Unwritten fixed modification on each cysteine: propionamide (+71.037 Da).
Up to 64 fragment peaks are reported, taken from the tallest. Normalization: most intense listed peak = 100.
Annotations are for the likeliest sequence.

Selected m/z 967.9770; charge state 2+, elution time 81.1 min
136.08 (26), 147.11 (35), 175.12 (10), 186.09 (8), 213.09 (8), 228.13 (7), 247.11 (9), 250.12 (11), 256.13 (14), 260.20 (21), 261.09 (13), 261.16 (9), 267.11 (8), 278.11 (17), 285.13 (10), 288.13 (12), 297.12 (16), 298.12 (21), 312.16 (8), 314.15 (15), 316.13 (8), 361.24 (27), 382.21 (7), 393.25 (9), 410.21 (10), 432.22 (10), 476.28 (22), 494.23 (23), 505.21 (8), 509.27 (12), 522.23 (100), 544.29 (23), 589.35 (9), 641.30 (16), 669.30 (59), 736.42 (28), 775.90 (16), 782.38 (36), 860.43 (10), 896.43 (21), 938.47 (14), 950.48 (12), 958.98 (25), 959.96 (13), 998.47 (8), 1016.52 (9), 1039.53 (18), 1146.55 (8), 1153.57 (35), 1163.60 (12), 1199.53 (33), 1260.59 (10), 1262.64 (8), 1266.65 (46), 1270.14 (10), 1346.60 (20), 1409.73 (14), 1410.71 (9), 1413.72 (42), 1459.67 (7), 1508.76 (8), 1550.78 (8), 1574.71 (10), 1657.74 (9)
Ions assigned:
147.11 → y1
228.13 → a2
256.13 → b2
260.20 → y2
261.16 → FL internal
267.11 → EH internal
285.13 → HF internal
361.24 → y3
476.28 → y4
494.23 → a4
505.21 → b4-17
522.23 → b4
589.35 → y5
641.30 → a5
669.30 → b5
736.42 → y6
775.90 → y13^2
782.38 → b6
896.43 → b7
938.47 → y8
958.98 → prec-18^2
1039.53 → y9
1153.57 → y10
1199.53 → b10
1266.65 → y11
1346.60 → b11
1413.72 → y12
1550.78 → y13
1574.71 → b13
1657.74 → b14-18
First choice: [Formyl]-LNEHFLNTSDFLDTIK (very likely)
Elemental formula: C87H131N21O29
Theoretical neutral mass: 1933.9422 Da
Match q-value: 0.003
Protein match: Isocitrate dehydrogenase [NADP], mitochondrial (IDH2, Q04467)
Protein's organism: Bos taurus

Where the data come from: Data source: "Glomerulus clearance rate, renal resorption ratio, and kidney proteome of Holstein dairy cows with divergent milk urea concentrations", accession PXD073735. organism=Bos taurus. Conditions of this sample: strain: German Holstein; material: kidney cortex and medulla; medium: total mixed ration, 15% crude protein. Digestion enzyme: trypsin. Analysis was carried out on Q Exactive HF.